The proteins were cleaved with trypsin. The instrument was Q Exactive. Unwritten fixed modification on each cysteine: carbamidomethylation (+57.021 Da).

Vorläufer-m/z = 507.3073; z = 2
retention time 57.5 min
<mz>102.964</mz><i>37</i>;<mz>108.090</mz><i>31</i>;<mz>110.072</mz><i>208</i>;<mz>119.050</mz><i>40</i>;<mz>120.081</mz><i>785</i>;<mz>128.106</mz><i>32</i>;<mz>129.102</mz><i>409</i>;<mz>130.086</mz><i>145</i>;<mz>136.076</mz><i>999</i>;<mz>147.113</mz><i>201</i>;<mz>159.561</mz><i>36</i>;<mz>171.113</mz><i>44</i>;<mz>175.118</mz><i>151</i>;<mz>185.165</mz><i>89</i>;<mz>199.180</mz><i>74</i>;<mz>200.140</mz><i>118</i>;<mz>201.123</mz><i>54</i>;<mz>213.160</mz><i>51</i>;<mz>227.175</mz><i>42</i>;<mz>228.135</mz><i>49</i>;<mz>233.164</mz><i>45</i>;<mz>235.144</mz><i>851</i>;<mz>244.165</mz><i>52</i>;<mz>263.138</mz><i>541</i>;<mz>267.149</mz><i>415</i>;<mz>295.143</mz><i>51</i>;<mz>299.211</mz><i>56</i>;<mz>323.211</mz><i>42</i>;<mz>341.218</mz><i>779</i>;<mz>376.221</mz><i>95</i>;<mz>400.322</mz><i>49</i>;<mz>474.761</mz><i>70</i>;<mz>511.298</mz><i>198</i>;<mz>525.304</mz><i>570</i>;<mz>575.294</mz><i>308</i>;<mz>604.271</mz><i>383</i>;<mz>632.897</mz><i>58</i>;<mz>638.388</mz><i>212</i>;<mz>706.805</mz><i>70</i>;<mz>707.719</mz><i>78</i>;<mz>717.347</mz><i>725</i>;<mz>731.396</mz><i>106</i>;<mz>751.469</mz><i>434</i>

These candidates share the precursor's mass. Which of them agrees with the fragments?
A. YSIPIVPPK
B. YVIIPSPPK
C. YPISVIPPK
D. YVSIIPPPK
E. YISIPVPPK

B, which is YVIIPSPPK. Matched b and y fragment ions: 3 for A, 8 for B, 3 for C, 5 for D and 3 for E.

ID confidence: 0.99
Matched peaks:
m/z 129.102: y_1-H2O
m/z 130.086: y_1-NH3
m/z 136.076: imm(Y)
m/z 147.113: y_1
m/z 185.165: internal VI-CO
m/z 199.180: internal II-CO
m/z 213.160: internal VI
m/z 227.175: internal II
m/z 235.144: a_2
m/z 244.165: y_2
m/z 263.138: b_2
m/z 341.218: y_3
m/z 376.221: b_3
m/z 525.304: y_5
m/z 638.388: y_6
m/z 751.469: y_7